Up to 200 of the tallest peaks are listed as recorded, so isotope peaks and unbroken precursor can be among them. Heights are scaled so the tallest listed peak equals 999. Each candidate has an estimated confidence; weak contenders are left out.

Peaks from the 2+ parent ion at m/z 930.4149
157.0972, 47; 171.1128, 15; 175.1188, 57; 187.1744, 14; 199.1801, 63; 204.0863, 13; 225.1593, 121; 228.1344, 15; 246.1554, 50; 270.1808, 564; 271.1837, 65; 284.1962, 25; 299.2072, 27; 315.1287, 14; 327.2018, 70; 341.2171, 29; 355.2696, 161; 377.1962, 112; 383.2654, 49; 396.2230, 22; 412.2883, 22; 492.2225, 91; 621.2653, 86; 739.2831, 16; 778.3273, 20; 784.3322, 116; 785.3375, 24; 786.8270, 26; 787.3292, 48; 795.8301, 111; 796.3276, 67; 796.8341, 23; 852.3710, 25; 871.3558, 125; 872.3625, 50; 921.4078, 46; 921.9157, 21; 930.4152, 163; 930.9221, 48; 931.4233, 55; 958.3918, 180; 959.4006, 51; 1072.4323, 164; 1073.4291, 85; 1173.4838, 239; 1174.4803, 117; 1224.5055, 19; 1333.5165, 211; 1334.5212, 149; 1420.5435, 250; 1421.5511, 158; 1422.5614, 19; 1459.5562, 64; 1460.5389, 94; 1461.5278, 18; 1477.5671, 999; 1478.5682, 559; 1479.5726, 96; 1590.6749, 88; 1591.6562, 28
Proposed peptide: VGLIGSC(+57.02)TNSSYEDMAR, probability 99%
Modifications: carbamidomethylation on C7
Bonds covered: 15 of 16
Precursor neutral mass: 1858.815 Da
Stretches of unproven order: V1-G2
Peak identities: 157.10 [b(2)] | 171.11 [int. GL] | 175.12 [y(1)] | 246.16 [y(2)] | 270.18 [b(3)] | 271.18 [b(3) M+1] | 284.20 [int. GLI] | 341.22 [int. GLIG] | 355.27 [a(4)] | 377.20 [y(3)] | 383.27 [b(4)] | 492.22 [y(4)] | 621.27 [y(5)] | 739.28 [y(13)^2] | 784.33 [y(6)] | 785.34 [y(6) M+1] | 786.83 [y(14)-H2O^2] | 787.33 [y(14)-H2O^2 M+1] | 795.83 [y(14)^2] | 796.33 [y(14)^2 M+1] | 796.83 [y(14)^2 M+2] | 852.37 [y(15)^2] | 871.36 [y(7)] | 872.36 [y(7) M+1] | 921.41 [precursor-H2O^2] | 921.92 [precursor-H2O^2 M+1] | 930.42 [precursor^2] | 930.92 [precursor^2 M+1] | 931.42 [precursor^2 M+2] | 958.39 [y(8)] | 959.40 [y(8) M+1] | 1072.43 [y(9)] | 1073.43 [y(9) M+1] | 1173.48 [y(10)] | 1174.48 [y(10) M+1] | 1333.52 [y(11)] | 1334.52 [y(11) M+1] | 1420.54 [y(12)] | 1421.55 [y(12) M+1] | 1422.56 [y(12) M+2] | 1459.56 [y(13)-H2O] | 1460.54 [y(13)-NH3] | 1477.57 [y(13)] | 1478.57 [y(13) M+1] | 1479.57 [y(13) M+2]

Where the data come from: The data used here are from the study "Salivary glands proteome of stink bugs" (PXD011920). Recorded for this sample: material: salivary glands (mature females); extract: soluble protein, trypsin digest. Proteolysis: trypsin. Spectrometer: Q Exactive Plus.